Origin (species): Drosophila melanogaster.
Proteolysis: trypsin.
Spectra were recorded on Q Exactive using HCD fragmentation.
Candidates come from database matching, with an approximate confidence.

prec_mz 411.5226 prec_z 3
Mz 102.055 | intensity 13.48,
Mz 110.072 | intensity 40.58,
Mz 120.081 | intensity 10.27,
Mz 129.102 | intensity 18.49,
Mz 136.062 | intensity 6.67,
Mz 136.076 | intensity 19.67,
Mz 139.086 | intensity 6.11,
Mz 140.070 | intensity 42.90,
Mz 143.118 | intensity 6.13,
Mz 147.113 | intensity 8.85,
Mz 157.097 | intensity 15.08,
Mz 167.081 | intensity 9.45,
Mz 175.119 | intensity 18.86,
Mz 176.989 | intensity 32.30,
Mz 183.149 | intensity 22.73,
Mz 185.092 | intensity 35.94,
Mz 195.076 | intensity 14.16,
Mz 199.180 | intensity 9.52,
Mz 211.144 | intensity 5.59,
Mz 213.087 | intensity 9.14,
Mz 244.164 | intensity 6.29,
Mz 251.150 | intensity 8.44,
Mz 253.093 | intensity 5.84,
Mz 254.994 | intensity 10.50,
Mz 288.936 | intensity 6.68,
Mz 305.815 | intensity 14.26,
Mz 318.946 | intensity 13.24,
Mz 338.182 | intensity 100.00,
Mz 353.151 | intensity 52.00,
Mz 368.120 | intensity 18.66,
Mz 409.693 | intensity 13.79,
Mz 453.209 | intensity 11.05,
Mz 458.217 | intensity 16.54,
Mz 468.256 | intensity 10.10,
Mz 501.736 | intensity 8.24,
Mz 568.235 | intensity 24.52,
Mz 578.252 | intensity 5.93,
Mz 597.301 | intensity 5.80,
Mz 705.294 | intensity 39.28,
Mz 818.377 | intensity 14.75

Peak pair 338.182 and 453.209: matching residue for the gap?
Taking the difference yields 115.027, in agreement with aspartate (D), residue mass 115.027.

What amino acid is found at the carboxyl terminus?
R = arginine.

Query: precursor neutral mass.
The value is 1231.546 Da, the product of (m/z − 1.00728) and 3.

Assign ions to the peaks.
175.119 y1 +R, 338.182 y2 +Y, 453.209 y3 +D, 568.235 y4 +D, 705.294 y5 +H, 353.151 y5^2, 818.377 y6 +L, 409.693 y6^2, 458.217 y7^2 +P, 305.815 y7^3, 501.736 y8^2 +S, 213.087 b2-H2O, 102.055 a1, 157.097 internal-SP-CO, 167.081 internal-SP-H2O, 183.149 internal-PL-CO, 185.092 internal-SP, 211.144 internal-PL, 251.150 internal-LH, 253.093 internal-HD, 368.120 internal-HDD, 578.252 internal-PLHDD, 110.072 imm(H), 136.076 imm(Y)

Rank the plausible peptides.
ETSPLHDDYR (confidence 99%)